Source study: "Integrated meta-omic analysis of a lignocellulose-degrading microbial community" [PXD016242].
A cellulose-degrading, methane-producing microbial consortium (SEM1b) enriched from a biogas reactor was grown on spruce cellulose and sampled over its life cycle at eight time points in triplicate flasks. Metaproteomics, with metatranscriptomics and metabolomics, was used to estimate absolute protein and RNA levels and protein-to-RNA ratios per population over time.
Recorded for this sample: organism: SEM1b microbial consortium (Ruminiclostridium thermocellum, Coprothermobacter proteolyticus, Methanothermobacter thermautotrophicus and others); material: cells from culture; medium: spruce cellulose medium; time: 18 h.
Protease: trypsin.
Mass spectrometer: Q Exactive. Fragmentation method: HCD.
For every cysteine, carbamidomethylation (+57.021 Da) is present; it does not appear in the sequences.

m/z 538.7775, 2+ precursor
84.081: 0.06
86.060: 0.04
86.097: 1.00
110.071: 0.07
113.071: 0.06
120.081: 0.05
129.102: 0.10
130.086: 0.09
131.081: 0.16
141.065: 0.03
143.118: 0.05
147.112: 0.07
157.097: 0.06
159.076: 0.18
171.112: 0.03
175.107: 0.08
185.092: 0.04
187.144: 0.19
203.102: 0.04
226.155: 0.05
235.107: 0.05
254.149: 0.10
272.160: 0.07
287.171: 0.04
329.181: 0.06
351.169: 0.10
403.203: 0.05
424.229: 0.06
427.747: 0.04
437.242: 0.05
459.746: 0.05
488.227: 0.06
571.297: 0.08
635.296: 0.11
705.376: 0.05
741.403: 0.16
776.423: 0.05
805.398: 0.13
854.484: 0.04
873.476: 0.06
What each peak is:
* 84.081 = imm. K-17
* 86.097 = imm. L/I
* 110.071 = imm. H
* 120.081 = imm. F
* 129.102 = y1-18
* 130.086 = y1-17
* 131.081 = a2
* 141.065 = b2-18
* 143.118 = int(LG-28)
* 147.112 = y1
* 159.076 = b2
* 171.112 = int(LG)
* 254.149 = b3-18
* 272.160 = b3
* 287.171 = y3-64
* 329.181 = b4
* 351.169 = y3
* 403.203 = y7(2+)
* 424.229 = y4-64
* 427.747 = y8-64(2+)
* 459.746 = y8(2+)
* 488.227 = y4
* 571.297 = y5-64
* 635.296 = y5
* 741.403 = y7-64
* 805.398 = y7
* 854.484 = y8-64
Hits:
#1 GTLGIFHGM(ox)K, probability 90%
Monoisotopic mass: 1075.5485 Da | Bonds covered: 7 of 9 | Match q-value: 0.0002 | Protein match: Tryptophan synthase beta chain (trpB, A3DFB4) | Position in protein: 272-281